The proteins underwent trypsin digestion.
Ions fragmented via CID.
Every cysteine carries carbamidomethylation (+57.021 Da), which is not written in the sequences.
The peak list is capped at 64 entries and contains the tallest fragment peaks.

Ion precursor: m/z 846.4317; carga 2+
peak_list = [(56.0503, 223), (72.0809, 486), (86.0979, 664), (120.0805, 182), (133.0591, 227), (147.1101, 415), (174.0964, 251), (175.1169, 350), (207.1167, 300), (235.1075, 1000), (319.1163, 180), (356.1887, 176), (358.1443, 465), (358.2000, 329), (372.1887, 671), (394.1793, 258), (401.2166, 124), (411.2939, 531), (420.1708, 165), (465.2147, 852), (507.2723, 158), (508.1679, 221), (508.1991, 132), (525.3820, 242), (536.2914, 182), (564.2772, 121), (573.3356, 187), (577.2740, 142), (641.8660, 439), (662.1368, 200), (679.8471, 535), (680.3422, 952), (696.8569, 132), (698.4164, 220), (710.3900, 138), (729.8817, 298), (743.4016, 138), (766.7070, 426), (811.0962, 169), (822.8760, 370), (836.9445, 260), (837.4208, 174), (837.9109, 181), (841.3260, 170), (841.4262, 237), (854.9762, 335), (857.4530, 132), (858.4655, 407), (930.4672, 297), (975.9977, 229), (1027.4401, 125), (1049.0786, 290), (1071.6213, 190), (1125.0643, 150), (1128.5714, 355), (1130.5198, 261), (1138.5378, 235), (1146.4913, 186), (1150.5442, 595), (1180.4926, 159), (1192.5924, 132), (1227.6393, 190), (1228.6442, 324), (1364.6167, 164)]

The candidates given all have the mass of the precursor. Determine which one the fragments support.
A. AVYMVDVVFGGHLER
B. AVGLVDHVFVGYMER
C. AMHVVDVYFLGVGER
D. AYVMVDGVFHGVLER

D, peptide AYVMVDGVFHGVLER. b and y ion matches: 8 for A, 1 for B, 1 for C and 11 for D.

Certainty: 0.99
Fragment matches: [(72.0809, "V immonium"), (86.0979, "L/I immonium"), (120.0805, "F immonium"), (175.1169, "y1"), (207.1167, "a2"), (235.1075, "b2"), (394.1793, "int. YVM"), (465.2147, "b4"), (507.2723, "y9(2+)"), (564.2772, "b5"), (573.3356, "y5"), (679.8471, "y12(2+)"), (710.3900, "y6"), (837.4208, "parent-H2O(2+)"), (837.9109, "parent-NH3(2+)"), (857.4530, "y7"), (1128.5714, "y10"), (1227.6393, "y11")]